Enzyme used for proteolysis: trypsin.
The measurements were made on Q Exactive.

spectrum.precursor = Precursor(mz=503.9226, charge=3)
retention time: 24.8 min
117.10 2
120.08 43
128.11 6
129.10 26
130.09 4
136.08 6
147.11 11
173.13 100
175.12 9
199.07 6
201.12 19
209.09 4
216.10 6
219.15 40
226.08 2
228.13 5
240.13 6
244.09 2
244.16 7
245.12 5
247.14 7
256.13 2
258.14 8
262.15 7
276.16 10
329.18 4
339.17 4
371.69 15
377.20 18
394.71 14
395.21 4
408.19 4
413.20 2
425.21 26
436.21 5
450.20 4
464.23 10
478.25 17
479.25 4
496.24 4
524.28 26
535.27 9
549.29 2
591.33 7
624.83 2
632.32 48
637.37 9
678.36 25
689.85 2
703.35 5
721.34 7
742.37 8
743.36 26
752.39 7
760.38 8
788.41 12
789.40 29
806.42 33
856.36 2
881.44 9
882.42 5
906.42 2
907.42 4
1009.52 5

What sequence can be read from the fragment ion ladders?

Since the precursor at m/z 503.9226 has charge 3+, its neutral mass is 1508.746 Da.

y series from the C-terminal end, starting value H2O + H+ (19.018):
y1 175.12: +156.10 = R
y2 262.15: +87.03 = S
y3 425.21: +163.06 = Y
y4 524.28: +99.07 = V
y5 637.37: +113.09 = L/I
y6 752.39: +115.02 = D
y7 881.44: +129.05 = E
y8 1009.52: +128.08 = K
Last y -> MH+ (whole peptide): 500.23 = an unassigned stretch

So far the sequence reads [gap 500.23]KEDLVYSR, with masses in place of the unread parts. Mass does not tell L from I, so L stands for either.

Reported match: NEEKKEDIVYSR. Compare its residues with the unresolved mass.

NEEK accounts for the 500.23 gap (calc. 500.223).
Total: 1508.747 Da calculated, 1508.746 Da from the precursor.

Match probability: 99%
Fragment matches:
  136.08 imm Y
  175.12 y1
  216.10 a2
  226.08 b2-H2O
  244.09 b2
  245.12 y2-NH3
  262.15 y2
  408.19 y3-NH3
  425.21 y3
  524.28 y4
  624.83 y10-H2O++
  637.37 y5
  689.85 y11-NH3++
  752.39 y6
  856.36 b7-NH3
  881.44 y7
  1009.52 y8
Probably co-isolated: TVQSLTTEK, charge 2, m/z 503.77; its peaks: y1 147.11, b2 201.12, b3 329.18, y3 377.20, y4 478.25, y5 591.33, y6 678.36, y7 806.42